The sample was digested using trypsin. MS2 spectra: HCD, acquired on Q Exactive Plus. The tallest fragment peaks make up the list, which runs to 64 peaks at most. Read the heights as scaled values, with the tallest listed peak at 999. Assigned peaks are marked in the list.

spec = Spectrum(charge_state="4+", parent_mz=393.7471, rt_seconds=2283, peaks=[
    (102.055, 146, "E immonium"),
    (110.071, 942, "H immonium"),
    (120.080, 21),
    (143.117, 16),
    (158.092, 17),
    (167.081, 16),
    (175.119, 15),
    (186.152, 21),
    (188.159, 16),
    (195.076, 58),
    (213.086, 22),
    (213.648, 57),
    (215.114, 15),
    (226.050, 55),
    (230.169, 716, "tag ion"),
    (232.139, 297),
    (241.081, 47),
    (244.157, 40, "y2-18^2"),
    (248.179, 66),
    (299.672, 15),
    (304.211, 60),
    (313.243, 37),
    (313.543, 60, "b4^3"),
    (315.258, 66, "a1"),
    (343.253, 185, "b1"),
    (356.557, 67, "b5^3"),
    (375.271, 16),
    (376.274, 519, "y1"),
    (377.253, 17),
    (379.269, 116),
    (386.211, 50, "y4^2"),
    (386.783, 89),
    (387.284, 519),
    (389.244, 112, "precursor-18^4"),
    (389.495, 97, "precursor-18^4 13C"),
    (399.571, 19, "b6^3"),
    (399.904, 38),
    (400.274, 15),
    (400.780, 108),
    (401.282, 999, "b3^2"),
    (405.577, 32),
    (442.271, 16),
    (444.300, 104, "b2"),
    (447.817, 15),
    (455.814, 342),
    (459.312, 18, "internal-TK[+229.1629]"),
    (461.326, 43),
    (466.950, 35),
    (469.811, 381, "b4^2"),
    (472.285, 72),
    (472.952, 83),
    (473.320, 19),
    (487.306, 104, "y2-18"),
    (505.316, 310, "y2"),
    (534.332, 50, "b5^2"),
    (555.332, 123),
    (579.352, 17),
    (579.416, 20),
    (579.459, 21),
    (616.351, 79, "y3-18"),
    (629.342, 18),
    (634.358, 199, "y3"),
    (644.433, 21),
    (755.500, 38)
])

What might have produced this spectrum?
1. [+229.1629]-LTK[+229.1629]HEEK[+229.1629], 0.99

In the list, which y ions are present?
y1, y2, y3 and y4.

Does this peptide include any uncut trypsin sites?
The number of missed sites is 1: after K3.